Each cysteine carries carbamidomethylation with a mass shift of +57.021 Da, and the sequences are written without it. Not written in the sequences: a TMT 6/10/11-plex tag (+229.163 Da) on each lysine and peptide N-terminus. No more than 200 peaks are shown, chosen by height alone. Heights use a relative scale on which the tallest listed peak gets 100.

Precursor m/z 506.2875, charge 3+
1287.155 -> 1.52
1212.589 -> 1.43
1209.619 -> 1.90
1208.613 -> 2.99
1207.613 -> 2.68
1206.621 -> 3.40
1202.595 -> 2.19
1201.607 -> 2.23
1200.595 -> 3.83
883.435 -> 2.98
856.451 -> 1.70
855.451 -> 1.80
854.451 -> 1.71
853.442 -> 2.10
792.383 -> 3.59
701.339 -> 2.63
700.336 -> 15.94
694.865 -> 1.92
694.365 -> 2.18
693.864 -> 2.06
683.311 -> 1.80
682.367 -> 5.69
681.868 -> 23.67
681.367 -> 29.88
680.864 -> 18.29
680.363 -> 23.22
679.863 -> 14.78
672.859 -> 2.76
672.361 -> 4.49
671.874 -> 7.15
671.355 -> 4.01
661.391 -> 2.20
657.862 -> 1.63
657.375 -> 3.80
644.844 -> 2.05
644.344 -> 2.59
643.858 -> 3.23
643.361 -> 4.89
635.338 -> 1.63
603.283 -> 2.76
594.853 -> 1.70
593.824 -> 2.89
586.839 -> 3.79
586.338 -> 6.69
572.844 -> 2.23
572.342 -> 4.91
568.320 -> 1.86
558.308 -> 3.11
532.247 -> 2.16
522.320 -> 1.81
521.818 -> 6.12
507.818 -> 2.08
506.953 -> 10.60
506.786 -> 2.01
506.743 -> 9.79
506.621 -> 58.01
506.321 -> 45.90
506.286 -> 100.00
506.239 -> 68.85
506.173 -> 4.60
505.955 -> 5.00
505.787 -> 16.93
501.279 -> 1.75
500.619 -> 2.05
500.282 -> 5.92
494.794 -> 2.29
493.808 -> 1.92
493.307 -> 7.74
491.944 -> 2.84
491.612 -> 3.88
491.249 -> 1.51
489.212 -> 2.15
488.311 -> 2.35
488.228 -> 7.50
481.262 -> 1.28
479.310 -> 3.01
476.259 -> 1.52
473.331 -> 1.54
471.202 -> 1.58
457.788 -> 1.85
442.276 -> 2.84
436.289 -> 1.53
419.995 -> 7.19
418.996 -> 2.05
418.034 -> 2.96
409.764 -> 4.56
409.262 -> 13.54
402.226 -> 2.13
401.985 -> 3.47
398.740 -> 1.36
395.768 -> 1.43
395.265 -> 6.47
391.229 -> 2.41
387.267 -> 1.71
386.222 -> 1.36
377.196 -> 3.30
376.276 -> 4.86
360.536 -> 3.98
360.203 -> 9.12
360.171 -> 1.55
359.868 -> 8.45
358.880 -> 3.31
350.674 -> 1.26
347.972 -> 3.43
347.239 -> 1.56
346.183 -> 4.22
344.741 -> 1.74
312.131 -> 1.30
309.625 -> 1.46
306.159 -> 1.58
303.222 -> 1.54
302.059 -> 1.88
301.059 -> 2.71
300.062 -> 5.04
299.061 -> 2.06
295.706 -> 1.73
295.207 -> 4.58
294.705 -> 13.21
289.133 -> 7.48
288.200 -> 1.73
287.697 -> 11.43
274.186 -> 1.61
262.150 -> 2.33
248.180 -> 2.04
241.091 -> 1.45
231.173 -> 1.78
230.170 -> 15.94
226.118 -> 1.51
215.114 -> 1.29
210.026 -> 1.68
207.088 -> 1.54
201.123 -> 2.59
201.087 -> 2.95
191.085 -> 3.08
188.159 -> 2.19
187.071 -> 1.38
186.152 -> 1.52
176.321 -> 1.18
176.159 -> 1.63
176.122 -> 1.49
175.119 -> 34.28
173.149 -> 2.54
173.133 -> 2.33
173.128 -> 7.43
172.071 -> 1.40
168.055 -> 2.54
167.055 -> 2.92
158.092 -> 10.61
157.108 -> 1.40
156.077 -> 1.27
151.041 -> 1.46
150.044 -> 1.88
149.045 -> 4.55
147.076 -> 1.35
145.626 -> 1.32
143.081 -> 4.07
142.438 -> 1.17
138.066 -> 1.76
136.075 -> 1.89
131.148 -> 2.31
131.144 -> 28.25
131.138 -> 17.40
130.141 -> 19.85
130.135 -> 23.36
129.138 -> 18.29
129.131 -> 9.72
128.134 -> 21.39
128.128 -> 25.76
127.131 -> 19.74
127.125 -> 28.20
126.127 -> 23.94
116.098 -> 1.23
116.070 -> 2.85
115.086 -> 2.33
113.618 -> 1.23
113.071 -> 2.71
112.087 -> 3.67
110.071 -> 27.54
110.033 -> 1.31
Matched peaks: [(175.119, "y1 +R"), (346.183, "y3 +NG"), (532.247, "y5 +GE"), (603.283, "y6 +A"), (700.336, "y7 +P"), (350.674, "y7++"), (593.824, "y9++ +KE"), (344.741, "b2++ +TK"), (409.262, "b3++ +E"), (457.788, "b4++ +P"), (493.307, "b5++ +A"), (521.818, "b6++ +G"), (586.338, "b7++ +E"), (643.361, "b8++ +N"), (671.874, "b9++ +G"), (157.108, "y1-H2O"), (158.092, "y1-NH3"), (215.114, "y2-NH3"), (683.311, "y7-NH3"), (303.222, "a1"), (500.282, "parent-H2O+++"), (506.286, "parent+++"), (226.118, "internal PAG"), (112.087, "R-NH3 immonium"), (230.170, "whole tag"), (126.127, "reporter ion"), (127.125, "reporter ion"), (127.131, "reporter ion"), (128.128, "reporter ion"), (128.134, "reporter ion"), (129.131, "reporter ion"), (129.138, "reporter ion"), (130.135, "reporter ion"), (130.141, "reporter ion"), (131.138, "reporter ion"), (131.144, "reporter ion"), (131.148, "reporter ion"), (176.122, "y1 isotope"), (231.173, "whole tag isotope"), (409.764, "b3++ isotope"), (493.808, "b5++ isotope"), (500.619, "parent-H2O+++ isotope"), (506.621, "parent+++ isotope"), (506.953, "parent+++ 2nd isotope"), (522.320, "b6++ isotope"), (586.839, "b7++ isotope"), (643.858, "b8++ isotope"), (701.339, "y7 isotope")]
Top candidate: TKEPAGENGR (near certain, 99%)
PTMs: only the fixed ones | Elemental formula: C58[13C]8H111N17[15N]2O21 | Theoretical neutral mass: 1515.8411 Da | Error: -0.3 ppm | Explained intensity: 48% | Cleavages seen: 9 of 9 | Protein match: NADPH--cytochrome P450 reductase (Por, P37040) | Protein positions: 496-505 | Organism: Mus musculus | Measured neutral mass: 1515.841 Da | Residues whose order the peaks leave open: none

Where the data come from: Sampled organism(s): Mus musculus. Recorded for this sample: strain: C57BL/6N; sex: male and female mixed in TMT set. Digestion of the proteins employed trypsin. Instrument: Orbitrap Exploris 240; fragmentation: HCD.